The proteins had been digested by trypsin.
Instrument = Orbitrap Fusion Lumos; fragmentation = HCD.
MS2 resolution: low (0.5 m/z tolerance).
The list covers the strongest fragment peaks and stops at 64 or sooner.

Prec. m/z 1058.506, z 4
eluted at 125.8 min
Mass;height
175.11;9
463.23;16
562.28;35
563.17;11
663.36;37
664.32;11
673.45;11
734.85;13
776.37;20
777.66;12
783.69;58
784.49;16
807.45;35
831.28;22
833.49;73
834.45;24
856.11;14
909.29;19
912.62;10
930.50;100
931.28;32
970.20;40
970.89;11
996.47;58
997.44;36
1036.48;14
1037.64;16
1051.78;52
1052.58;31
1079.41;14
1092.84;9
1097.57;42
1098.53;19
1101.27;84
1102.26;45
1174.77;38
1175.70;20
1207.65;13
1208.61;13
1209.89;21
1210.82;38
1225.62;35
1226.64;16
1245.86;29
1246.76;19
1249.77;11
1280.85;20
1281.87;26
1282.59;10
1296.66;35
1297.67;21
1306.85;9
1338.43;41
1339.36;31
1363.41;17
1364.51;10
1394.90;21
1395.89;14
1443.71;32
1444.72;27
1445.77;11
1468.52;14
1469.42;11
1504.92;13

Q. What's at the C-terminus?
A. Arginine, written R.

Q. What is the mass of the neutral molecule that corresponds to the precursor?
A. By the relation M = (m/z − 1.00728) × 4, M is 4229.995 Da.

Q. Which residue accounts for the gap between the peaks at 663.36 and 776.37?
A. For a gap of 113.01, the match is leucine or isoleucine (L/I), with residue mass 113.08.

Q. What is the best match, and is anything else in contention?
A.
1. C(nem)PHPLTFDVNNPLHLDYVM(ox)AAANLFAQTYGLTGSQDR - 99%

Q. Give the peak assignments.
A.
- 175.11: y1 +R
- 562.28: y5
- 663.36: y6 +T
- 776.37: y7 +L
- 833.49: y8 +G
- 996.47: y9 +Y
- 1097.57: y10 +T
- 1225.62: y11 +Q
- 1296.66: y12 +A
- 1443.71: y13 +F
- 463.23: b3 +C(nem)PH
- 1036.48: b8
- 856.11: b14(2+)
- 912.62: b15(2+) +L
- 970.20: b16(2+) +D
- 1051.78: b17(2+) +Y
- 1101.27: b18(2+) +V
- 1174.77: b19(2+) +M(ox)
- 783.69: b19(3+)
- 807.45: b20(3+) +A
- 1245.86: b21(2+) +A
- 1338.43: b23(2+) +AN
- 1394.90: b24(2+) +L
- 930.50: b24(3+)
- 1468.52: b25(2+) +F
- 1207.65: y11-H2O
- 1208.61: y11-NH3
- 673.45: b5 or b11-H2O(2+)
- 1079.41: b28(3+) or y10-H2O
- 563.17: y5 iso1
- 664.32: y6 iso1
- 834.45: y8 iso1
- 997.44: y9 iso1
- 1098.53: y10 iso1
- 1226.64: y11 iso1
- 1297.67: y12 iso1
- 1444.72: y13 iso1

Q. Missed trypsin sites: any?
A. The peptide contains none.

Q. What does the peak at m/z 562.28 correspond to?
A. The peak at m/z 562.28 belongs to y5, i.e. the last 5 residues (GSQDR), charge 1+.

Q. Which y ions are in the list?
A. y1, y5, y6, y7, y8, y9, y10, y11, y12 and y13.